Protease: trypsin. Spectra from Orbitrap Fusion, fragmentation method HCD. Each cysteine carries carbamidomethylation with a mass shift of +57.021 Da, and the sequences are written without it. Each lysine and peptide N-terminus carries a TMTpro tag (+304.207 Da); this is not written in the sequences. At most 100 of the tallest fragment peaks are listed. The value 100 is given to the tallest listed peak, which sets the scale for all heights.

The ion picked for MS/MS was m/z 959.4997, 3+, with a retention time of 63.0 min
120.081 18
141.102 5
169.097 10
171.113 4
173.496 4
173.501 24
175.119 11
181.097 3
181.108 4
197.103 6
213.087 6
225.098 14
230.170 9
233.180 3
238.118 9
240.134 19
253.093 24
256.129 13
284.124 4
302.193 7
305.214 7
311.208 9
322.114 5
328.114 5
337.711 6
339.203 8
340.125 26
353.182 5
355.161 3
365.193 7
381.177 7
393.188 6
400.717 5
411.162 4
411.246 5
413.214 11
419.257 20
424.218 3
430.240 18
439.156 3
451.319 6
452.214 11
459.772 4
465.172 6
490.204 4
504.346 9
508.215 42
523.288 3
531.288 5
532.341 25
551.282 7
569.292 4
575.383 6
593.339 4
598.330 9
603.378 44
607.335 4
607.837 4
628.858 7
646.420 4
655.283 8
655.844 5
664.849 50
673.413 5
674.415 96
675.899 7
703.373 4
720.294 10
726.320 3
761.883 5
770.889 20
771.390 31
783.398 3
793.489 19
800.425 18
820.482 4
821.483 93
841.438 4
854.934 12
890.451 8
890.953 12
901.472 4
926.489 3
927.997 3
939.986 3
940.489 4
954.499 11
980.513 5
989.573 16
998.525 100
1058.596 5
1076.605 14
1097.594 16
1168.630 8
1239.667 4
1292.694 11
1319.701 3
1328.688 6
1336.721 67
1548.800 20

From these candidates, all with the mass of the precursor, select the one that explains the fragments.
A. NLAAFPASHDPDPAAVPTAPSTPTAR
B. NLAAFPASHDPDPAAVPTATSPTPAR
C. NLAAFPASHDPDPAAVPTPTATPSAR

Answer: C (NLAAFPASHDPDPAAVPTPTATPSAR). Counting the matched b and y ions gives 25 for A, 25 for B and 27 for C.

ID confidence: near certain
Labelled peaks: 998.53 y10+, 674.42 b4+, 821.48 b5+, 1336.72 y14+, 664.85 b10++, 603.38 b3+, 508.22 internal-PASHD, 771.39 b12++ isotope, 340.13 internal-SHD, 532.34 b2+, 253.09 internal-HD, 1548.80 y16+, 419.26 b1+, 770.89 b12++, 793.49 a5+, 240.13 internal-PAA, 800.43 y8+, 120.08 immonium F, 430.24 y4+, 1097.59 y11+, 989.57 b7+, 1076.61 b8+, 225.10 internal-SH, 256.13 internal-PAS, 890.95 b15++ isotope, 854.93 b14++, 413.21 y4-NH3+, 452.21 internal-PDPAA, 175.12 y1+, 169.10 internal-PA, 598.33 b9-H2O++, 504.35 a2+, 238.12 internal-PAS-H2O, 1168.63 y12+, 890.45 b15++, 339.20 internal-PAAV, 551.28 internal-PDPAAV, 305.21 intact tag, 381.18 internal-PDPA, 197.10 internal-SH-CO, 1328.69 b10+, 393.19 internal-PASH, 213.09 internal-DP, 575.38 a3+, 465.17 internal-HDPD, 141.10 internal-PA-CO, 761.88 b12-H2O++, 328.11 internal-DPD, 400.72 y8++, 980.51 y10-H2O+, 531.29 y5+, 322.11 internal-SHD-H2O, 655.84 b10-H2O++, 1058.60 b8-H2O+, 411.16 internal-ASHD, 171.11 internal-AV, 607.84 b9++ isotope, 901.47 y9+, 940.49 b16++ isotope, 703.37 y7+, 607.34 b9++, 646.42 a4+, 1239.67 y13+, 284.12 internal-DPA, 569.29 internal-PTPTAT, 783.40 y8-NH3+, 1319.70 y14-NH3+, 939.99 b16++, 355.16 internal-DPAA